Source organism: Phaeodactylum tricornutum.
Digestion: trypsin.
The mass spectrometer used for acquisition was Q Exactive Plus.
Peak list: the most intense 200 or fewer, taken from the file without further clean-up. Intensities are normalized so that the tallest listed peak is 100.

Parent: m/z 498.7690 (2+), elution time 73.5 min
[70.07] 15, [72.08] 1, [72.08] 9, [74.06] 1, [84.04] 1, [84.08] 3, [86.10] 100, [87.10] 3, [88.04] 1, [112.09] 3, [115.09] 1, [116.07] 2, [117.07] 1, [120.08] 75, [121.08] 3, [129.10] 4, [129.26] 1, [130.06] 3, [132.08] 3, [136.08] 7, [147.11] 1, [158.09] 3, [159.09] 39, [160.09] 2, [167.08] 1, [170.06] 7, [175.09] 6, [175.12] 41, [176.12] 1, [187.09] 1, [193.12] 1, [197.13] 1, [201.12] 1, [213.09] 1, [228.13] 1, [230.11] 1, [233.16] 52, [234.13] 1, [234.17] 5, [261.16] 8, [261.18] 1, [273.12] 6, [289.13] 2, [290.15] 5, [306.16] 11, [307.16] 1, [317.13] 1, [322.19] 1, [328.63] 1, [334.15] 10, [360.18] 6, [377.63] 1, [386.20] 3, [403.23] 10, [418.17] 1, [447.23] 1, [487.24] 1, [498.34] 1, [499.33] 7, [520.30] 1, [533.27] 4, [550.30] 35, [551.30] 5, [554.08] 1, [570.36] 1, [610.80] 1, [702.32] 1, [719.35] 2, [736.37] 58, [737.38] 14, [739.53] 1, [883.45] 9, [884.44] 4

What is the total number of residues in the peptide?
Length: 7 residues.

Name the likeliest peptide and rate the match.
{"LFWFLDR": "firm, 99%"}

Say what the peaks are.
175.12 -> y1, 290.15 -> y2, 403.23 -> y3, 550.30 -> y4, 736.37 -> y5, 883.45 -> y6, 261.16 -> b2, 158.09 -> y1-NH3, 273.12 -> y2-NH3, 386.20 -> y3-NH3, 533.27 -> y4-NH3, 719.35 -> y5-NH3, 360.18 -> y5-NH3 2+, 233.16 -> a2, 306.16 -> int. FW-CO, 334.15 -> int. FW, 86.10 -> imm L/I, 88.04 -> imm D, 112.09 -> imm R-NH3, 120.08 -> imm F, 159.09 -> imm W, 87.10 -> imm L/I isotope, 121.08 -> imm F isotope, 160.09 -> imm W isotope, 176.12 -> y1 isotope, 234.17 -> a2 isotope, 307.16 -> int. FW-CO isotope, 551.30 -> y4 isotope, 737.38 -> y5 isotope

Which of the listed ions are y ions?
y1, y2, y3, y4, y5 and y6.

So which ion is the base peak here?
The ion imm L/I accounts for m/z 86.10: the immonium ion of leucine or isoleucine.

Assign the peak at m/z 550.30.
Assignment for m/z 550.30: y4, i.e. the last 4 residues (FLDR), charge 1+.